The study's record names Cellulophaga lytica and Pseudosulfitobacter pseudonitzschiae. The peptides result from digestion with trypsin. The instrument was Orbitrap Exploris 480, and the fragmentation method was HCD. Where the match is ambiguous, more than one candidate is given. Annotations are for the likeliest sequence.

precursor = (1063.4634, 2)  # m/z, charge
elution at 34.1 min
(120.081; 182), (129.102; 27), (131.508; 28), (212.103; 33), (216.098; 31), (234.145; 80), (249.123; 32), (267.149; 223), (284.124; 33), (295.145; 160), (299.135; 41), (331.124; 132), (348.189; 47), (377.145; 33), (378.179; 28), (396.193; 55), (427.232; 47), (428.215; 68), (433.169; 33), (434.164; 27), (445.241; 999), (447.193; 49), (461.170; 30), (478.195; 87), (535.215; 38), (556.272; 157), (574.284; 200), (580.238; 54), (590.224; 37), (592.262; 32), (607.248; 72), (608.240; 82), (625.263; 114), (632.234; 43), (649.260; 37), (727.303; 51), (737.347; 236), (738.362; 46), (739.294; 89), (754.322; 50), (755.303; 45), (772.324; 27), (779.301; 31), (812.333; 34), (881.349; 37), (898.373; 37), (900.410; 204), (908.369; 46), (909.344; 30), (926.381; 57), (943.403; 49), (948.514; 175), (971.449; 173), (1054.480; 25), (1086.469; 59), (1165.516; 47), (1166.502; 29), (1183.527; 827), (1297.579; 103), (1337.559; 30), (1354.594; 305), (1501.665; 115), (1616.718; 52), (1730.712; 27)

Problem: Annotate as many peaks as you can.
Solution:
120.081  immonium F
129.102  y1-18
212.103  int(NP)
216.098  int(TN)
234.145  y2
249.123  int(FT)
267.149  a2
284.124  int(PDA)
295.145  b2
299.135  int(PNS)
331.124  int(TND)
348.189  y3
377.145  int(NDF)
378.179  b3-18
396.193  b3
427.232  y4-18
428.215  y4-17
434.164  int(NDFG)
445.241  y4
478.195  int(FTND)
556.272  y5-18
574.284  y5
592.262  y10^2
607.248  b5-18
608.240  b5-17
625.263  b5
737.347  y6
739.294  int(PDAYYE)
754.322  b6-18
755.303  b6-17
772.324  b6
812.333  b7-17
900.410  y7
943.403  b8
971.449  y8
1086.469  y9
1165.516  y10-18
1166.502  y10-17
1183.527  y10
1297.579  y11
1337.559  y12-17
1354.594  y12
1501.665  y13

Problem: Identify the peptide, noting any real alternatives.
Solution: FFTNDFGNPDAYYEPNSK
Match confidence: confident

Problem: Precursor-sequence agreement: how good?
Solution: The computed m/z is 1063.4605; the error is therefore +2.7 ppm.

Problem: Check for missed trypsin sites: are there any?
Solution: It has none.

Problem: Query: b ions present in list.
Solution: b2, b3, b5, b6 and b8.